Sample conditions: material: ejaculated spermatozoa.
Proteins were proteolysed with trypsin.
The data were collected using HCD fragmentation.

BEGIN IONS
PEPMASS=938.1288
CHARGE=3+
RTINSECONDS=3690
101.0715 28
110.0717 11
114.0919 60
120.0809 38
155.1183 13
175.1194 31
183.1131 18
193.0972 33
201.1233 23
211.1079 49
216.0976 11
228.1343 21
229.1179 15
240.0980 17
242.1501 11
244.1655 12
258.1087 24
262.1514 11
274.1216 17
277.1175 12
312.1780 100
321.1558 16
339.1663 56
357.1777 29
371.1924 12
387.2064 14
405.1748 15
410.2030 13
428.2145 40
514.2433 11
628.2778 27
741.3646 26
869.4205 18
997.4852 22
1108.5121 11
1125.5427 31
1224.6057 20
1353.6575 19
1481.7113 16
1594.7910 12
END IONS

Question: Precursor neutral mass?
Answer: 2811.365 Da = 3 × (m/z − 1.00728).

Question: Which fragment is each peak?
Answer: y1 (175.12) | y2 (312.18) | y4 (514.24) | y5 (628.28) | y6 (741.36) | y6²⁺ (371.19) | y7 (869.42) | y8 (997.49) | y9 (1125.54) | y10 (1224.61) | y11 (1353.66) | y12 (1481.71) | y13 (1594.79) | b2 (229.12) | b3 (357.18) | b4 (428.21) | y9-NH3 (1108.51) | b2-H2O (211.11) | b3-H2O (339.17) | b4-H2O (410.20) | a1 (114.09) | a2 (201.12) | internal SQ (216.10) | internal VQ (228.13) | internal EQ-H2O (240.10) | internal QL (242.15) | internal EQ (258.11) | internal LC(cam) (274.12) | internal FE (277.12) | internal LC(cam)L (387.21) | internal FEQ (405.17) | immonium Q (101.07) | immonium H (110.07) | immonium F (120.08)

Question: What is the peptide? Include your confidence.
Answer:
1. (ac)-VSQAFEQLC(cam)LLQEVQQQLNSDHR	almost certain, 99%

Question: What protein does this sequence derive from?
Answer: Tektin-2 (TEKT2, Q9UIF3), residues 155 to 177.

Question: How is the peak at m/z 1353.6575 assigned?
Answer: That's y11 at m/z 1353.6575, in other words the last 11 residues (EVQQQLNSDHR), charge 1+.

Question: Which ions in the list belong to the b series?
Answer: b2, b3 and b4.